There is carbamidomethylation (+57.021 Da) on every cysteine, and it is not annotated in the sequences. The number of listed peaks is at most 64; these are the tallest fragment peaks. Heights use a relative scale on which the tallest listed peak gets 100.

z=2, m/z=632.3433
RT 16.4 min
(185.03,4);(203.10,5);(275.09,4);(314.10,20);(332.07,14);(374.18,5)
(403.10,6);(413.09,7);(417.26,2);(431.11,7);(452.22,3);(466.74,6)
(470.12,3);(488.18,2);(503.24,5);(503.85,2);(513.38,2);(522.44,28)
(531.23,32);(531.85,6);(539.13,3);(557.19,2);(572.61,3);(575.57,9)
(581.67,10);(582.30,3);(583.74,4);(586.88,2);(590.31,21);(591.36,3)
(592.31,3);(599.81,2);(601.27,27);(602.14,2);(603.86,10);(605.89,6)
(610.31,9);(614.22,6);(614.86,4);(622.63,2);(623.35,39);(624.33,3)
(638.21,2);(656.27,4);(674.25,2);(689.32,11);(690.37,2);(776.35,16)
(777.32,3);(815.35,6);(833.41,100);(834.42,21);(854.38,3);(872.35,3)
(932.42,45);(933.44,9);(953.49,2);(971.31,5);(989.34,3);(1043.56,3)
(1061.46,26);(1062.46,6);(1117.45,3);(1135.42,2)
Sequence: TTEVGSVSEVKK (99%)
Calculated mass: 1262.6718 Da
Error: +0.2 ppm
Share of listed intensity explained: 81%
Cleavages seen: 11 of 11
Observed mass: 1262.672 Da
Order taken from the database: none
Interpreted peaks: 185.03 b2-H2O+, 203.10 b2+, 275.09 y2+, 314.10 b3-H2O+, 332.07 b3+, 374.18 y3+, 403.10 a4+, 413.09 b4-H2O+, 417.26 y8++, 431.11 b4+, 466.74 y9++, 470.12 b5-H2O+, 488.18 b5+, 503.24 y4+, 522.44 y10-H2O++, 531.23 y10++, 557.19 b6-H2O+, 581.67 y11++, 590.31 y5+, 591.36 y5+ isotope, 623.35 prec-H2O++, 656.27 b7-H2O+, 674.25 b7+, 689.32 y6+, 690.37 y6+ isotope, 776.35 y7+, 777.32 y7+ isotope, 815.35 y8-H2O+, 833.41 y8+, 834.42 y8+ isotope, 872.35 b9-H2O+, 932.42 y9+, 933.44 y9+ isotope, 971.31 b10-H2O+, 989.34 b10+, 1043.56 y10-H2O+, 1061.46 y10+, 1062.46 y10+ isotope, 1117.45 b11+

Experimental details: Sample conditions: run type: standard; material: synthetic tryptic peptide pool. How were the spectra acquired? On Orbitrap Fusion ETD, using CID. Fragments were measured at unit resolution, so match them within 0.5 m/z. Sample: chemically synthesised peptides.